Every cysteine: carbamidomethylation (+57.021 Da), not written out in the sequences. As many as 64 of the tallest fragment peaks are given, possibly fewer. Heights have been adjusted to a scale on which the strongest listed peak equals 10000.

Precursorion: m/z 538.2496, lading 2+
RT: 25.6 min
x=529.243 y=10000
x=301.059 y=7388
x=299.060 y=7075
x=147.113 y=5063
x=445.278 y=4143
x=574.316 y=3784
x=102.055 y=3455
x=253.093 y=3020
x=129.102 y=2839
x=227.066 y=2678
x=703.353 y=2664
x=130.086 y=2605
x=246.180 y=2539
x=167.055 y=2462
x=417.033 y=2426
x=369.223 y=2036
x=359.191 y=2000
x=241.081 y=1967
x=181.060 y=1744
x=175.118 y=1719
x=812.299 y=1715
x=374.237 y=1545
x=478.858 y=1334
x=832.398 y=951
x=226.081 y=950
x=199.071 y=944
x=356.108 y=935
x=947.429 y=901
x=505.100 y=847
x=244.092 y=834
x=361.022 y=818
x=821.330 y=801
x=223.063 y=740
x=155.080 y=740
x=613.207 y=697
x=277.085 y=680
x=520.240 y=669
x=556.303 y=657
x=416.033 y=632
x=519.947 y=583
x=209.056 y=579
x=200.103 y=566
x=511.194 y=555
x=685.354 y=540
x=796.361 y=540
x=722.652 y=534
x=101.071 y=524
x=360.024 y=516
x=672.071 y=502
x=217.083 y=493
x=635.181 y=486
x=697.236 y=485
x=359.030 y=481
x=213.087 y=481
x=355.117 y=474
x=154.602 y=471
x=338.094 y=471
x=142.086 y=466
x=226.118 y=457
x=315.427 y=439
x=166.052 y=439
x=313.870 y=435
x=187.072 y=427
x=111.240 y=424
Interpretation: QDEEEAQVK (0.99)
Mods: none
Molecular formula: C43H70N12O20
Theoretical neutral mass: 1074.4829 Da
Precursor error: +1.6 ppm
Bond coverage: 8 of 8
Observed mass: 1074.485 Da
Order not shown by the fragments: none
Assignments: 529.243 -> prec-H2O++; 147.113 -> y(1); 445.278 -> y(4); 574.316 -> y(5); 102.055 -> imm. E; 129.102 -> y(1)-H2O; 227.066 -> b(2)-NH3; 703.353 -> y(6); 130.086 -> y(1)-NH3; 246.180 -> y(2); 812.299 -> b(7)-H2O; 374.237 -> y(3); 832.398 -> y(7); 226.081 -> b(2)-H2O; 356.108 -> b(3)-NH3; 947.429 -> y(8); 244.092 -> b(2); 613.207 -> b(5)-H2O; 556.303 -> y(5)-H2O; 200.103 -> internal-AQ; 685.354 -> y(6)-H2O; 101.071 -> a(1); 355.117 -> b(3)-H2O

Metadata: Sample: Homo sapiens. Sample details: material: colorectal tissue, microdissected cells (FFPE); clinical group: adenoma. Digested with trypsin. The experiment used HCD for fragmentation.